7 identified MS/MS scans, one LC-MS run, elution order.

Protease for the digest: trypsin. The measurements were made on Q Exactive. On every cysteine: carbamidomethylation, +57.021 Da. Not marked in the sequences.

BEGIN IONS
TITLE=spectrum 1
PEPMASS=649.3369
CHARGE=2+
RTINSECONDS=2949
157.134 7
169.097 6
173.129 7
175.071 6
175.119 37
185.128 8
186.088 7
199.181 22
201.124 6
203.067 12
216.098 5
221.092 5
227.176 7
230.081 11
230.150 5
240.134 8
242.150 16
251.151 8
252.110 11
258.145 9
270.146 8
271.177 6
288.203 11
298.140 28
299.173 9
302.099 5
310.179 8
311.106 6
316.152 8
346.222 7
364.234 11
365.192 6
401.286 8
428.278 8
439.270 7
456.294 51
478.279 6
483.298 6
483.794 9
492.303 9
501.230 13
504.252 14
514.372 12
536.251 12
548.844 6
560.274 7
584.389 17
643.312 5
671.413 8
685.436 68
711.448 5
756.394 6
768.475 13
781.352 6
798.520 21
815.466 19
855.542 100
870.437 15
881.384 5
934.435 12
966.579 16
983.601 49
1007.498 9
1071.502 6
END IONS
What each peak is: 199.181 a2 | 227.176 b2 | 310.179 y2 | 346.222 b3-H2O | 364.234 b3 | 478.279 b4 | 504.252 y8-CH4SO²⁺ | 536.251 y8²⁺ | 560.274 y4 | 643.312 y5-CH4SO | 756.394 y6-CH4SO | 870.437 y7-CH4SO | 934.435 y7 | 1007.498 y8-CH4SO | 1071.502 y8
Sequence: LLHNIM[Oxidation]YSYK
Assignment confidence: high
Monoisotopic mass: 1296.6536 Da
Probable second peptide in the scan: DSIQGITKPAIR [z=2] - 175.119 y1 | 203.067 b2 | 288.203 y2 | 316.152 b3 | 456.294 y4 | 501.230 b5 | 584.389 y5 | 685.436 y6 | 798.520 y7 | 855.542 y8 | 983.601 y9

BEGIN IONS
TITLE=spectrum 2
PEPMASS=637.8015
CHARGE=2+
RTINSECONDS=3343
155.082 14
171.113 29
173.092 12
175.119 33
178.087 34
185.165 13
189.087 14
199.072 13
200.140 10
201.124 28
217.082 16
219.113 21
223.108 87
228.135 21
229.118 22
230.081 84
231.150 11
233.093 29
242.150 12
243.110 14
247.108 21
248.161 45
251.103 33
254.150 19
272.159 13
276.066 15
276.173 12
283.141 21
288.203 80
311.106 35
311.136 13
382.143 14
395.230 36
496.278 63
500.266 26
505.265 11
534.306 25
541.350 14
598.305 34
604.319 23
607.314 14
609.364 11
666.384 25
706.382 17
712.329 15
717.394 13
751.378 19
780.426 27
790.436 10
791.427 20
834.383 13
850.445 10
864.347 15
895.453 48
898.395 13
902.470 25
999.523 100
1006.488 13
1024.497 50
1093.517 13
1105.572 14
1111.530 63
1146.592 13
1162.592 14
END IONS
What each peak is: 223.108 a2 | 233.093 b2-H2O | 248.161 y2 | 251.103 b2 | 254.150 int(GLT-H2O) | 272.159 int(GLT) | 395.230 y3 | 496.278 y4 | 609.364 y5 | 666.384 y6 | 780.426 y7 | 895.453 y8 | 1006.488 y9-H2O | 1024.497 y9 | 1093.517 y10-H2O | 1111.530 y10
Sequence: YSEDNGLTFTK
Assignment confidence: very high
Monoisotopic mass: 1273.5826 Da

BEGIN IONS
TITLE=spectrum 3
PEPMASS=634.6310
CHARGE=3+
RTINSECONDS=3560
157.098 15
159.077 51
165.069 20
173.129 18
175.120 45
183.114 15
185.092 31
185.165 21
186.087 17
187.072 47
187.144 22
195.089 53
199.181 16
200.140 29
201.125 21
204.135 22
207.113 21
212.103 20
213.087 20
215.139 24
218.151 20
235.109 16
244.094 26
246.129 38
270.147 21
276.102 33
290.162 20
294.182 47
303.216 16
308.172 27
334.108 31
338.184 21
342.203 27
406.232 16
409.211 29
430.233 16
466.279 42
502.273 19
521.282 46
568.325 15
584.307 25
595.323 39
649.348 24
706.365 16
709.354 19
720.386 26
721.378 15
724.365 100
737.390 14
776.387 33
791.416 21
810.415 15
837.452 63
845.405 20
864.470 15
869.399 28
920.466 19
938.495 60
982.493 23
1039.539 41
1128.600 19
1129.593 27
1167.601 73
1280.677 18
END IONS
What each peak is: 159.077 a2 | 187.072 b2 | 303.216 y2 | 334.108 b3 | 466.279 y3 | 584.307 y10²⁺ | 595.323 y4 | 706.365 y5-H2O | 724.365 y5 | 776.387 y13-NH3²⁺ | 837.452 y6 | 869.399 b15-H2O²⁺ | 938.495 y7 | 1039.539 y8 | 1167.601 y10 | 1280.677 y11
Sequence: GEM[Oxidation]QCIGATTLEEYRK
Assignment confidence: very high
Monoisotopic mass: 1900.8659 Da

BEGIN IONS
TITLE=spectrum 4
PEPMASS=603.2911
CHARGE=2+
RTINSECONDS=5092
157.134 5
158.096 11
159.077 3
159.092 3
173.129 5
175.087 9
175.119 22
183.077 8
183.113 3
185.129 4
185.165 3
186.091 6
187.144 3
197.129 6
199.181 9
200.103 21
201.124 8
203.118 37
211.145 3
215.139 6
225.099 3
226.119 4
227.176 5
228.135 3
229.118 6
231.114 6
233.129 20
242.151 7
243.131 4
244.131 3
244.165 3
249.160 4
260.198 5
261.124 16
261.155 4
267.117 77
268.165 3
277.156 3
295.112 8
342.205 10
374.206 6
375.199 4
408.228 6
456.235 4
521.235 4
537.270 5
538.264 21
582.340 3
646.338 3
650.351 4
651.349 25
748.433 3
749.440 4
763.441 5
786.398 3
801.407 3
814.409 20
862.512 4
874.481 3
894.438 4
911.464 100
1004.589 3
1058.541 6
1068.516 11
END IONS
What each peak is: 175.119 y1 | 231.114 b2-CH4SO | 249.160 int(YI-CO) | 261.124 y4-NH3²⁺ | 267.117 a2 | 277.156 int(YI) | 295.112 b2 | 374.206 int(PYI) | 375.199 y3 | 456.235 y7²⁺ | 521.235 y4-NH3 | 537.270 int(PYIY) | 538.264 y4 | 651.349 y5 | 814.409 y6 | 894.438 y7-NH3 | 911.464 y7 | 1058.541 y8
Sequence: M[Oxidation]FPYIYAER
Assignment confidence: very high
Monoisotopic mass: 1204.5587 Da

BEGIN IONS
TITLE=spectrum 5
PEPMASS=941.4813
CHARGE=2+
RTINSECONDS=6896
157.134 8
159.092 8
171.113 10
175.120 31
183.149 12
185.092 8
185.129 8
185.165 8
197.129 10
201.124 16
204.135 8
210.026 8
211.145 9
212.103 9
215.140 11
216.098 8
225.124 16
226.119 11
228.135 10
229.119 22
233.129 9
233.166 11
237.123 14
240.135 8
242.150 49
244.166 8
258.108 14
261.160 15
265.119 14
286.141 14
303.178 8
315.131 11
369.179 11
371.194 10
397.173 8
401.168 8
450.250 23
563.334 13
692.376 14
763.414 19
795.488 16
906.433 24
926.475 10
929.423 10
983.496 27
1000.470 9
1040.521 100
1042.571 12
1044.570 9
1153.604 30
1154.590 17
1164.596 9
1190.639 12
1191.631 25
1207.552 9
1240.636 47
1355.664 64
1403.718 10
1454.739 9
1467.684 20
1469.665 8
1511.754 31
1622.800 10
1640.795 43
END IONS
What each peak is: 171.113 int(LG) | 175.120 y1 | 201.124 int(SL) | 225.124 b2-NH3 | 228.135 int(LGG) | 233.166 int(IF-CO) | 242.150 b2 | 258.108 int(QE) | 261.160 int(IF) | 286.141 int(EGV) | 303.178 y2 | 315.131 int(QEG) | 371.194 b3 | 401.168 int(EGVD) | 450.250 y3 | 563.334 y4 | 692.376 y5 | 763.414 y6 | 926.475 y7 | 983.496 y8 | 1040.521 y9 | 1153.604 y10 | 1240.636 y11 | 1355.664 y12 | 1454.739 y13 | 1511.754 y14 | 1622.800 y15-H2O | 1640.795 y15
Sequence: IQEGVDSLGGYAEIFQR
Assignment confidence: very high
Monoisotopic mass: 1880.9268 Da

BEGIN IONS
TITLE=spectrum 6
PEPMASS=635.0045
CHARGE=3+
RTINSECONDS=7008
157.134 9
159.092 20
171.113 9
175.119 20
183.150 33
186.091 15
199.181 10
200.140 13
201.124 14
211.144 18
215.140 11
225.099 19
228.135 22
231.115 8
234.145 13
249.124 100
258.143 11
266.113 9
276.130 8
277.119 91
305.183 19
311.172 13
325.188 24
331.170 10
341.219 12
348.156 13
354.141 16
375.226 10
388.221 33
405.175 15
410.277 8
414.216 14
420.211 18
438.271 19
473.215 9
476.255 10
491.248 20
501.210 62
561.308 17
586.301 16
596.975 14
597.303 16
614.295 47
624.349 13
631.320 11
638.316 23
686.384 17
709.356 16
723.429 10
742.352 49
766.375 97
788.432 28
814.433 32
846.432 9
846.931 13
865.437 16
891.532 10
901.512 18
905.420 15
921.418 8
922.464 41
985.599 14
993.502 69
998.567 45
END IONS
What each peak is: 159.092 imm W | 225.099 b2 | 258.143 y2-H2O | 325.188 int(PIN) | 341.219 int(INL) | 354.141 b3 | 375.226 y3 | 414.216 int(NLW) | 438.271 int(PINL) | 473.215 a4 | 501.210 b4 | 561.308 y4 | 586.301 a5 | 614.295 b5 | 624.349 int(PINLW) | 742.352 b6 | 788.432 y6 | 901.512 y7 | 905.420 b7 | 998.567 y8
Sequence: HSEFIQYPINLWVEK
Assignment confidence: very high
Monoisotopic mass: 1901.9676 Da

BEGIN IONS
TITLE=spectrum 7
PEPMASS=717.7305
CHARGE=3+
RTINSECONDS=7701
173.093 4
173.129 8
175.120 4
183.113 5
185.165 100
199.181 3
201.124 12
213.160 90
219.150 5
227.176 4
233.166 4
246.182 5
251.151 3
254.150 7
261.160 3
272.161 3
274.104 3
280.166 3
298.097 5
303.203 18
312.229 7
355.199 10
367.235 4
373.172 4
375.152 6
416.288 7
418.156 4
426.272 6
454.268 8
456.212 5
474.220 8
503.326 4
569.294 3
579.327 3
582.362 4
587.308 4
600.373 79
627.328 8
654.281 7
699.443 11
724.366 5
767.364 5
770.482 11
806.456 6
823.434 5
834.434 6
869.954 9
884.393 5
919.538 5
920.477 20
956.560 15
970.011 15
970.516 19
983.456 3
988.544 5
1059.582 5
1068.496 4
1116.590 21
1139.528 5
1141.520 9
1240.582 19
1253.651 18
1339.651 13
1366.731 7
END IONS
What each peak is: 173.093 int(TA) | 173.129 int(VT-CO) | 183.113 int(VT-H2O) | 185.165 a2 | 201.124 int(VT) | 213.160 b2 | 246.182 y2 | 251.151 int(LH) | 254.150 int(VTA-H2O) | 272.161 int(VTA) | 274.104 int(ASD) | 298.097 int(HC) | 303.203 y3 | 312.229 b3 | 355.199 int(AVPS) | 373.172 int(ASDV) | 375.152 int(TASD) | 416.288 y4 | 418.156 int(CWA) | 454.268 int(PSLGV) | 582.362 y6-H2O | 600.373 y6 | 627.328 y11²⁺ | 699.443 y7 | 770.482 y8 | 834.434 y15²⁺ | 869.954 y16²⁺ | 920.477 y17²⁺ | 956.560 y9 | 970.011 y18²⁺ | 970.516 y18²⁺ iso1 | 1116.590 y10 | 1253.651 y11 | 1366.731 y12
Sequence: VLVTASDVLHCWAVPSLGVK
Assignment confidence: very high
Monoisotopic mass: 2150.1558 Da